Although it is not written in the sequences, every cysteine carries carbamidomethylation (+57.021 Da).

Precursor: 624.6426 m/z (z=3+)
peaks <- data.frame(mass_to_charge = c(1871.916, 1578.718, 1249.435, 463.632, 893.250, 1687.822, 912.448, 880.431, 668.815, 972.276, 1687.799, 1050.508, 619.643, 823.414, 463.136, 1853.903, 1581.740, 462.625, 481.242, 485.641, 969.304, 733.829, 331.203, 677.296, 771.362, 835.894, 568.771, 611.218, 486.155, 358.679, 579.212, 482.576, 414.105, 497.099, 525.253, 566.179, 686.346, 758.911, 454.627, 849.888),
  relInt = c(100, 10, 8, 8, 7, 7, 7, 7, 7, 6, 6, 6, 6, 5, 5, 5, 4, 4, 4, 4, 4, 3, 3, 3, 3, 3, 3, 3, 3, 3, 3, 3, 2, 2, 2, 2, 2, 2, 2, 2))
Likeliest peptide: LAEDRTPEHSEAELFK (fairly high, 90%)
Modifications: none | Elemental formula: C81H126N22O29 | Monoisotopic mass: 1870.9061 Da | Precursor error: -0.1 ppm | Explained intensity: 55% | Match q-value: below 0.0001 | Taxon: Caulobacter vibrioides
Peak annotations:
b(9)++	525.253
b(10)++	568.771
b(12)++	668.815
b(6)+	686.346
y(13)-NH3++	771.362
y(7)+	823.414
y(14)-NH3++	835.894
b(8)+	912.448
b(14)+	1578.718
y(14)+	1687.799
p+	1871.916

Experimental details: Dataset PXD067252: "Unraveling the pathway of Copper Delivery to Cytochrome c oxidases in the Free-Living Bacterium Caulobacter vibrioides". Species sampled: Caulobacter vibrioides NA1000. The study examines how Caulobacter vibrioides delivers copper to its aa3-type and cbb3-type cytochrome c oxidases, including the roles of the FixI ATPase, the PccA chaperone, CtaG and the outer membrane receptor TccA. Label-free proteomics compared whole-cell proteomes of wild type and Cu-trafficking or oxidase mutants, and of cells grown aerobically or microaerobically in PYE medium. Sample conditions: strain: NA1000; material: whole cells. The peptides come from proteins digested with trypsin. Instrument: timsTOF Pro.